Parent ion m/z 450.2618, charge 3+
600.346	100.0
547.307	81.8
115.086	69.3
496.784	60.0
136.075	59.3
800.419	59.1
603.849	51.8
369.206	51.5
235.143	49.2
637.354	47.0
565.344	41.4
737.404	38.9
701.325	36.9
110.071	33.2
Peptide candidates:
1) AALTALAHPSLQR - 90%
Modifications: none
Molecular formula: C59H101N19O17
Mass error: +1.0 ppm
Bond coverage: 5 of 12
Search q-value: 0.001
Observed mass: 1347.764 Da
Fragment matches: y5 = 600.346; y6 = 737.404; y6++ = 369.206; y9++ = 496.784; y10++ = 547.307; y11++ = 603.849; a2 = 115.086; imm. H = 110.071

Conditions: The sample: material: biological traces on historical clothing; extract: SDS-PAGE single band, trypsin digest. The proteins had been digested by trypsin. Instrument | Orbitrap Astral.